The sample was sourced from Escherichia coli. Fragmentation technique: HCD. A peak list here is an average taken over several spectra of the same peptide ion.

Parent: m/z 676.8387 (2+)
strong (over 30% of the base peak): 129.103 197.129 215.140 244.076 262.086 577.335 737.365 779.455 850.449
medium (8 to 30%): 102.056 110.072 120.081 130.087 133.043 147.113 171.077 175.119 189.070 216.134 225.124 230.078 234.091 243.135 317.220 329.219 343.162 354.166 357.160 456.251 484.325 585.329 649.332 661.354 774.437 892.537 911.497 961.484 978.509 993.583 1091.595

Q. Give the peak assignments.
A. 147.113 = y1 +K, 317.220 = y3 +GL, 577.335 = y5 +PY, 737.365 = y6 +C[Carbamidomethyl], 850.449 = y7 +I, 978.509 = y8 +Q, 1091.595 = y9 +L, 262.086 = b2 +C[Carbamidomethyl]T, 129.103 = y1-H2O, 130.087 = y1-NH3, 961.484 = y8-NH3, 244.076 = b2-H2O, 357.160 = b3-H2O, 133.043 = a1, 234.091 = a2

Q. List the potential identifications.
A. {"C[Carbamidomethyl]TLQIC[Carbamidomethyl]PYGLK": "firm, 99%"}

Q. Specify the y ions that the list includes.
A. y1, y3, y5, y6, y7, y8 and y9.

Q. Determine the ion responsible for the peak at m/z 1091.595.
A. The ion y9 accounts for m/z 1091.595: the last 9 residues (LQICPYGLK), charge 1+.

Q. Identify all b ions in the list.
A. b2.